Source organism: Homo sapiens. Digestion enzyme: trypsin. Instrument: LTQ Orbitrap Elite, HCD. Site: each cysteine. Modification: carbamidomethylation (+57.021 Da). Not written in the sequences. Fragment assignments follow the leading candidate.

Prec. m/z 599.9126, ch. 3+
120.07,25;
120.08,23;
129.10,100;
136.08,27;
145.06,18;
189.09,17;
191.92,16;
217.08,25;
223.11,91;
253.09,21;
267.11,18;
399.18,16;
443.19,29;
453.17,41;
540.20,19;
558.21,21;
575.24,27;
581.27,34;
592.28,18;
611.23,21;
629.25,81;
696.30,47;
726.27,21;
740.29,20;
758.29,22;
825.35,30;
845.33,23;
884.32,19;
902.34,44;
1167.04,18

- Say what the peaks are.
  y1 = 120.07 | y4 = 443.19 | y5 = 558.21 | y6 = 629.25 | y7 = 758.29 | y8 = 845.33 | y9 = 902.34 | b5 = 581.27 | b6 = 696.30 | b7 = 825.35 | y5-H2O = 540.20 | y6-H2O = 611.23 | y7-H2O = 740.29 | a2 = 223.11 | int GS = 145.06 | int SE-CO = 189.09 | int SE = 217.08 | int DH = 253.09 | int HE = 267.11 | int EADH = 453.17 | imm Y = 136.08

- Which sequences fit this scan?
  SYKMADEAGSEADHEGT (99%)

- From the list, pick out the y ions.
  y1, y4, y5, y6, y7, y8 and y9.